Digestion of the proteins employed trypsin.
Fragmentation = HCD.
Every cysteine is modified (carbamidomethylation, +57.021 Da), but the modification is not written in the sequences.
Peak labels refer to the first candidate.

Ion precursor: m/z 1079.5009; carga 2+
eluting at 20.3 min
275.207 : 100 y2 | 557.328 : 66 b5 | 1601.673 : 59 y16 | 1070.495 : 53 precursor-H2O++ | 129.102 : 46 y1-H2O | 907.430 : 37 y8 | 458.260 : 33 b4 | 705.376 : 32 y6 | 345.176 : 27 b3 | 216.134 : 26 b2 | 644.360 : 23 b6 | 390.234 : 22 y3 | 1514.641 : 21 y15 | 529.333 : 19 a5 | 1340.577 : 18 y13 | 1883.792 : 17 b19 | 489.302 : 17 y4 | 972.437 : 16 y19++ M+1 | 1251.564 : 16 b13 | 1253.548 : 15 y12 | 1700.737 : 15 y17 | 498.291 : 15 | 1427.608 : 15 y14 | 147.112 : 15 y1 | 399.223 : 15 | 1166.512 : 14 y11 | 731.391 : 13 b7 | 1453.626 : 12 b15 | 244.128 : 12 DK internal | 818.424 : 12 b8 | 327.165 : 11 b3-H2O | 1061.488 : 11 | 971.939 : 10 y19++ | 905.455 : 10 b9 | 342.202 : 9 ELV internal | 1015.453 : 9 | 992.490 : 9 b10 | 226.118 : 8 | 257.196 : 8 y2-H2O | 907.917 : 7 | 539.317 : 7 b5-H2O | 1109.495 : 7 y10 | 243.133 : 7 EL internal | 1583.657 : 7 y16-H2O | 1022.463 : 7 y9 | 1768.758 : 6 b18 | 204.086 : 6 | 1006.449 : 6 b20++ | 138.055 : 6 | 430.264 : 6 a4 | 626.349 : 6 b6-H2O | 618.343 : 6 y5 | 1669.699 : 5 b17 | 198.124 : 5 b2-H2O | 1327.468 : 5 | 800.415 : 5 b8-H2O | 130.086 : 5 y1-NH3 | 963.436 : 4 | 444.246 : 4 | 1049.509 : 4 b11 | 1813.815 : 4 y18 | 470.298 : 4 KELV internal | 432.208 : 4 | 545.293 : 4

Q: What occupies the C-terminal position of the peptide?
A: K, lysine.

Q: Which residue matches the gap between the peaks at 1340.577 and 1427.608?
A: Gap 87.031: serine (S), residue mass 87.032.

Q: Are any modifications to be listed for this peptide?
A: No.

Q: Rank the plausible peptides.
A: SKELVSSSSSGSDSDSEVDKK - 0.99

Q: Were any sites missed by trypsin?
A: Cleavage did not occur after K2 and K20; the total is 2.